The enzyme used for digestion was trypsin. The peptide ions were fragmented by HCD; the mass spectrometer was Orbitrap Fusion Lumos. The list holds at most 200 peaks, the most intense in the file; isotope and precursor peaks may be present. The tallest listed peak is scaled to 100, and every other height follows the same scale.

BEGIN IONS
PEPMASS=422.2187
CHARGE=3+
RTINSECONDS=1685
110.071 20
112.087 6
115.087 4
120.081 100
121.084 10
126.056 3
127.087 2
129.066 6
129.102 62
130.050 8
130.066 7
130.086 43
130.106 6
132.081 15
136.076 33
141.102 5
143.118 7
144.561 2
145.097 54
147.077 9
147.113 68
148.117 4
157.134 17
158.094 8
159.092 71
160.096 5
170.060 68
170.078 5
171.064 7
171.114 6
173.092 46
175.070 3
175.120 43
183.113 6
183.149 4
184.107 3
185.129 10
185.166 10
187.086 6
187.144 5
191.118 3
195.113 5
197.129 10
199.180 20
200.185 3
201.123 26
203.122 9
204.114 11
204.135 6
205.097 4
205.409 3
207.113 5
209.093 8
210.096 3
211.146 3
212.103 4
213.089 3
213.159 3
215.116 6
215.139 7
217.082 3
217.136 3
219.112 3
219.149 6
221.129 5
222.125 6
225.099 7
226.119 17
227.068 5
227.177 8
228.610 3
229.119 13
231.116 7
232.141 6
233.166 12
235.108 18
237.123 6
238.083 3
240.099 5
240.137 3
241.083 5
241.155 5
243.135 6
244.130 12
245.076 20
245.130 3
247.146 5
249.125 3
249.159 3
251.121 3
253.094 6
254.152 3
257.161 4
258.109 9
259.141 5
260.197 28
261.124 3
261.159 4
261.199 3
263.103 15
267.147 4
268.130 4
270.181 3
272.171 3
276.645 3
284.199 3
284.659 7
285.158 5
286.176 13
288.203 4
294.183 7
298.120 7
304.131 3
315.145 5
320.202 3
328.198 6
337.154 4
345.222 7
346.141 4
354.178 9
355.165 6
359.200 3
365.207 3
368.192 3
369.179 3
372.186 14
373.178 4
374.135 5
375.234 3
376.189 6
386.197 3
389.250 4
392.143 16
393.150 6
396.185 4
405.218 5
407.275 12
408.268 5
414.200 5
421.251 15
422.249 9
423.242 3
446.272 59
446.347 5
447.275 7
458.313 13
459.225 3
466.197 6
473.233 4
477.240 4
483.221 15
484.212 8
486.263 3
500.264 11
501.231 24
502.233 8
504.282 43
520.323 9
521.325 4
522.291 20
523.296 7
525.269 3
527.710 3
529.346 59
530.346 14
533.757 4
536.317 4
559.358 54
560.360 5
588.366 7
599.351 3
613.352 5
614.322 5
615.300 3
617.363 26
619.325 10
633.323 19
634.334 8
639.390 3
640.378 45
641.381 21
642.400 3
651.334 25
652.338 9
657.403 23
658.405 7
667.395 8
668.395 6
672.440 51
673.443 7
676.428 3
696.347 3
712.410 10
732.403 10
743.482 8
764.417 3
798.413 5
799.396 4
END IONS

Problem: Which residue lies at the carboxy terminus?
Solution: Lysine, K.

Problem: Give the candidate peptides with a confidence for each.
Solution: DKQELEDFIK
Confidence in the match: almost certain, 99%

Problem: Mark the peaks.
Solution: imm(F) 120.081, imm(F)+i 121.084, y1-H2O 129.102, y1-NH3 130.086, y1 147.113, y1+i 148.117, y3^2 204.135, b2-H2O 226.119, b2 244.130, b2+i 245.130, b4^2 251.121, y2 260.197, y2+i 261.199, b3-H2O 354.178, b3-NH3 355.165, b3 372.186, int(EDF-H2O) 374.135, int(DFI) 376.189, int(EDF) 392.143, int(EDF)+i 393.150, a4 473.233, b4-H2O 483.221, b4 501.231, b4+i 502.233, y4-H2O 504.282, y4 522.291, y4+i 523.296, y5-H2O 633.323, y5 651.334, y5+i 652.338, y6 764.417
Probably mixed in: TALLGLTR, 2+, precursor 422.77. Ions: b2 173.092, y1 175.120, b3 286.176, y3 389.250, y4 446.272, y5 559.358, y6 672.440, y7 743.482